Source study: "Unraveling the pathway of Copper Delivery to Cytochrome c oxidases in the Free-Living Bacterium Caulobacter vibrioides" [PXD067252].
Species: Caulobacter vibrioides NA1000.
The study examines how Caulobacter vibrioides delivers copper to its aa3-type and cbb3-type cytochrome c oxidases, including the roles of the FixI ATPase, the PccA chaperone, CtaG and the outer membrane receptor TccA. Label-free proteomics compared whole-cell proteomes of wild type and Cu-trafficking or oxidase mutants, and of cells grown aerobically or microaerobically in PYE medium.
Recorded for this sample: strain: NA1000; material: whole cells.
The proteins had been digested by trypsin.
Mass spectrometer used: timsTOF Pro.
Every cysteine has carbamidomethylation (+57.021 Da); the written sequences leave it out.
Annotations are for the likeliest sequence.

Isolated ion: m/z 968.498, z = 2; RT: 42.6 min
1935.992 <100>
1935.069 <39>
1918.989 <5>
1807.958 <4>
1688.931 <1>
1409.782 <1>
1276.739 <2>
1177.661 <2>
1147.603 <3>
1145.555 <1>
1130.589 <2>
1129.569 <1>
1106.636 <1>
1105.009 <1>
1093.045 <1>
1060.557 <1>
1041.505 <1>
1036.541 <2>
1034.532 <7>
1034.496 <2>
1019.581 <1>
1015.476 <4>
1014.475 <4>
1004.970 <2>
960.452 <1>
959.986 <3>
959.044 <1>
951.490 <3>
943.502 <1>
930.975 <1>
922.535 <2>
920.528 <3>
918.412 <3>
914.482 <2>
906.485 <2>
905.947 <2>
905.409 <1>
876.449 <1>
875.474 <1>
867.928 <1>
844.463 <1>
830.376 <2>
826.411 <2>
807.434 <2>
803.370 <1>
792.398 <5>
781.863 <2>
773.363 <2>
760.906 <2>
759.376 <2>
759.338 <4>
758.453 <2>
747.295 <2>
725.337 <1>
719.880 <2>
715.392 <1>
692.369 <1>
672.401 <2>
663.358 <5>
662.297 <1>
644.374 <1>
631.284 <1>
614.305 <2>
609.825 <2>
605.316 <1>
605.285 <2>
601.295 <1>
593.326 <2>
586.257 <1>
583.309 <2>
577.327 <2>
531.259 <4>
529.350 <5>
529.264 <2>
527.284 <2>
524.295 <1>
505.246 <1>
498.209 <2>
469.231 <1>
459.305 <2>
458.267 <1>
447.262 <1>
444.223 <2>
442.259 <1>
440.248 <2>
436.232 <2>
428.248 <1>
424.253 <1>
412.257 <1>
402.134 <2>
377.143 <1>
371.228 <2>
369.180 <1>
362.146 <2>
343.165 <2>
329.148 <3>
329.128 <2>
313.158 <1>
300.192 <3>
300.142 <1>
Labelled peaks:
* 529.350 = y5
* 644.374 = y6
* 759.338 = b8
* 807.434 = y7
* 830.376 = b9
* 920.528 = y8
* 930.975 = y18-H2O²⁺
* 959.986 = precursor-NH3²⁺
* 1019.581 = y9
* 1106.636 = y10
* 1129.569 = b12
* 1177.661 = y11
* 1276.739 = y12
* 1807.958 = y17
* 1935.992 = precursor
Plausible peptides:
1. GAHSGSYVASVLYDAGLIR	0.90
PTMs: none; Explained intensity: 40%; Cleavages seen: 9 of 18; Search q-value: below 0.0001; Measured neutral mass: 1934.981 Da
Further peaks fit a co-eluting peptide: SVLACTSALELENLNFR [z=2] - b3 300.192, b4 371.228, y3 436.232, b5 531.259, y5 663.358, y6 792.398, y8 1034.532